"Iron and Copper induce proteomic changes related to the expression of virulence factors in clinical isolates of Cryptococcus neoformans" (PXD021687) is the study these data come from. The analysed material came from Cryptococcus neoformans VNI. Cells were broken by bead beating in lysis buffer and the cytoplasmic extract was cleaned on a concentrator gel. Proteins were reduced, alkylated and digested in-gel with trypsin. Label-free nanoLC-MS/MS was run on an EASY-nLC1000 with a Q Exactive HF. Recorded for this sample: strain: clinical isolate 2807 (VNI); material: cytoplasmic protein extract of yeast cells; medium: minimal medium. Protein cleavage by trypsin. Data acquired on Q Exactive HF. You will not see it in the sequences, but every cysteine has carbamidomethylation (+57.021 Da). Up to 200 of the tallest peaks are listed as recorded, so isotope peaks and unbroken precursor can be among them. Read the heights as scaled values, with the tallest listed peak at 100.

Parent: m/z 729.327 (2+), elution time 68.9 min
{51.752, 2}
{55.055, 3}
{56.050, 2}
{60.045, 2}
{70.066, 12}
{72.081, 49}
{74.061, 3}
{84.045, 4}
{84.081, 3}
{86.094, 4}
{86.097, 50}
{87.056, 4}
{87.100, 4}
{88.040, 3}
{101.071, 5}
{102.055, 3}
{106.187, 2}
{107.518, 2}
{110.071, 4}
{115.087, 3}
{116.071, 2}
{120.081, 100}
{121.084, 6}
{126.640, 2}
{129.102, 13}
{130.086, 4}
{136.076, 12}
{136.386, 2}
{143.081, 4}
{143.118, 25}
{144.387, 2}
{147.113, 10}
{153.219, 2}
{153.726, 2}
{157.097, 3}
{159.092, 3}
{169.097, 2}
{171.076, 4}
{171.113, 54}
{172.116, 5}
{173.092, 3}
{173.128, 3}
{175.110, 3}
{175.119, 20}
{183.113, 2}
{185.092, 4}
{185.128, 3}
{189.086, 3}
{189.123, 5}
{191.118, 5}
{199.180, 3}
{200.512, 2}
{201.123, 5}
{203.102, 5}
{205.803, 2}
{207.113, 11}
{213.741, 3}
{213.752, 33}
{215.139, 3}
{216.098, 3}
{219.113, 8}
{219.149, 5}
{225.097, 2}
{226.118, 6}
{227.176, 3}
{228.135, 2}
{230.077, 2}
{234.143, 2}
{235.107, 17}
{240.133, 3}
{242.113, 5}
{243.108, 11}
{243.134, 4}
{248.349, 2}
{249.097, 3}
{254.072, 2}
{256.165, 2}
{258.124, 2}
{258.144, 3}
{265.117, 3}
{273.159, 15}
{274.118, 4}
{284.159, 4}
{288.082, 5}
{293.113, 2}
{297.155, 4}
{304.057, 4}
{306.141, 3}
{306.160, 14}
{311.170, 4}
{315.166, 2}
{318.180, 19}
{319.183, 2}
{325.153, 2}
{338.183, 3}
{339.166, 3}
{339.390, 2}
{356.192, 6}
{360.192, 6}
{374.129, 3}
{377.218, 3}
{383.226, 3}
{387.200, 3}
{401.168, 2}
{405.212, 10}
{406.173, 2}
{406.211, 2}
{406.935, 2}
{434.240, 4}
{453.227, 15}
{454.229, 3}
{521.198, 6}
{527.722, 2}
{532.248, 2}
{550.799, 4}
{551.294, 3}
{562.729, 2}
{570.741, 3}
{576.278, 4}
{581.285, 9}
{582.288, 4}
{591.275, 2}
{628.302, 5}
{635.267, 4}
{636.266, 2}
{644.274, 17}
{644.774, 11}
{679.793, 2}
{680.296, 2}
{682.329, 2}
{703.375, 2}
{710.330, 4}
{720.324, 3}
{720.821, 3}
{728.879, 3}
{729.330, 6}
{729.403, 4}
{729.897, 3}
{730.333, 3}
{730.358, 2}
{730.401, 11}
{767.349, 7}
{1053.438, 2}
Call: VAFSGNDGEQFMR (prob. 0.99)
Modifications: none
Calculated monoisotopic mass: 1456.6405 Da
Intensity explained: 52%
Backbone bonds with an ion: 11 of 12
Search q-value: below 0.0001
Species: Cryptococcus neoformans
Stretches of unproven order: G5-N6
Ion assignments:
imm. S 60.05
imm. V 72.08
imm. E-H2O 84.05
imm. N 87.06
imm. D 88.04
imm. Q 101.07
imm. E 102.06
imm. F 120.08
imm. F+i 121.08
a(2) 143.12
b(2) 171.11
b(2)+i 172.12
y(1) 175.12
internal AF-CO 191.12
internal FS-CO 207.11
internal AF 219.11
internal ND 230.08
internal FS 235.11
y(2) 306.16
b(3) 318.18
b(3)+i 319.18
internal SGND 374.13
a(4) 377.22
b(4)-H2O 387.20
b(4) 405.21
internal FSGN 406.17
y(3) 453.23
y(3)+i 454.23
y(10)²⁺ 570.74
b(6) 576.28
y(4) 581.29
y(4)+i 582.29
y(11)-H2O²⁺ 635.27
y(11)²⁺ 644.27
y(11)²⁺+i 644.77
y(12)²⁺ 679.79
y(12)²⁺+i 680.30
y(5) 710.33
p-H2O²⁺ 720.32
p-H2O²⁺+i 720.82
p²⁺ 729.33
y(6) 767.35
y(9) 1053.44